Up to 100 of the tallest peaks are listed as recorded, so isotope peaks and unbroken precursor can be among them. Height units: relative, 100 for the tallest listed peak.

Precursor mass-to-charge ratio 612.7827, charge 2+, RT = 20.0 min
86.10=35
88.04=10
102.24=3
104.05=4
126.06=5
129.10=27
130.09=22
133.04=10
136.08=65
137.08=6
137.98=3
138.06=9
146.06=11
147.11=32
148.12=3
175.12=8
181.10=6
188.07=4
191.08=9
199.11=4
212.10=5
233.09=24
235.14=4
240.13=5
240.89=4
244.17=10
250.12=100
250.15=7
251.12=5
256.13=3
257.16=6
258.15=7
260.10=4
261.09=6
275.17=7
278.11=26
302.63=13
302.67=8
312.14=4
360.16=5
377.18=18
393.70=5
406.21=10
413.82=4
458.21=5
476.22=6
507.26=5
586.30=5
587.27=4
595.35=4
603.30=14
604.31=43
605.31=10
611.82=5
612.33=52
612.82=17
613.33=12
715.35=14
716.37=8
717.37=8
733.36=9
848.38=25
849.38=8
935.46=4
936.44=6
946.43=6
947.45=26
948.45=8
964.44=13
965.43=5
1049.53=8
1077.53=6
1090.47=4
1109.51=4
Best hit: NYVDEPTMQK
P(correct): 0.99
Next best: none in contention
Chemical formula: C52H81N13O19S
Precursor mass error: +1.3 ppm
Bond coverage: 8 of 9
Precursor neutral mass: 1223.551 Da
Marked peaks:
ion	m/z
y1	147.11
y2	275.17
y3	406.21
y4	507.26
y5	604.31
y6	733.36
y7	848.38
y8	947.45
b2	278.11
b3	377.18
y1-18	129.10
y1-17	130.09
y2-18	257.16
y2-17	258.15
y5-18	586.30
y6-18	715.35
b2-18	260.10
b2-17	261.09
b3-17	360.16
a2	250.12
int(PT-18)	181.10
int(PT)	199.11
int(PTMQ)	458.21
imm D	88.04
imm M	104.05
imm Y	136.08
imm Y 13C	137.08
y1 13C	148.12
a2 13C	251.12
y5 13C	605.31
y7 13C	849.38
y8 13C	948.45

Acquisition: Taxon: Echinococcus multilocularis. Recorded for this sample: material: metacestode vesicle tissue; method: nanoLC C18, Q Exactive, data-dependent label-free. Digest: trypsin. Fragment ions were generated by HCD.